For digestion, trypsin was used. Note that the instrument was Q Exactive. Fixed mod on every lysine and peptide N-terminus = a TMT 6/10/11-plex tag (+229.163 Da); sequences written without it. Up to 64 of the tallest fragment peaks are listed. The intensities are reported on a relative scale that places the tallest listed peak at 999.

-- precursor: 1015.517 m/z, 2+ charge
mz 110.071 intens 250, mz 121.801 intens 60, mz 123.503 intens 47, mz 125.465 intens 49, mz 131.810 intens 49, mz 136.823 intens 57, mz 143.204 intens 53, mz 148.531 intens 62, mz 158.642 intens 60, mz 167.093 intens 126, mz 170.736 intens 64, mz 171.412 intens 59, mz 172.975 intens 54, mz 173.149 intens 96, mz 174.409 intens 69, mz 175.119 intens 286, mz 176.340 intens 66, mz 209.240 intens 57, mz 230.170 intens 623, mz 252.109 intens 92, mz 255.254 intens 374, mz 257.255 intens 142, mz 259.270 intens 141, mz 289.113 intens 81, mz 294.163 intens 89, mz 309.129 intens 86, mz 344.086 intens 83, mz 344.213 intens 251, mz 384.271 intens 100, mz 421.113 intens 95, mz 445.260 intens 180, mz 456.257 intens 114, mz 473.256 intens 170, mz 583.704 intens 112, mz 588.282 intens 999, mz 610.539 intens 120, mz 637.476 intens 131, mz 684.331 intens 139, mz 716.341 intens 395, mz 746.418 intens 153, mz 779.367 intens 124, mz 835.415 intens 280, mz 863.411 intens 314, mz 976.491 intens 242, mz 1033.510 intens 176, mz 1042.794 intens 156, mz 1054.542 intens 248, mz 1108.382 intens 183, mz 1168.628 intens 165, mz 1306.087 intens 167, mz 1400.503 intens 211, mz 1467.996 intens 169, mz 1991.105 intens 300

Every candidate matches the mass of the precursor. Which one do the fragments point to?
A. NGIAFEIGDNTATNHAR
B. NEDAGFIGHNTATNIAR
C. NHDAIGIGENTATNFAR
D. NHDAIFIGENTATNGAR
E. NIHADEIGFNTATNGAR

B: NEDAGFIGHNTATNIAR.

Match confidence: 99%
Explained peaks: y(1) 175.119, y(7) 746.418, y(10) 1054.542, b(1) 344.213, b(2) 473.256, b(3) 588.282, b(5) 716.341, b(6) 863.411, b(7) 976.491, b(8) 1033.510, y(4)-NH3 456.257, b(11)-H2O(2+) 684.331, a(2) 445.260, a(6) 835.415, internal HN 252.109, internal GHN 309.129, immonium H 110.071, intact tag 230.170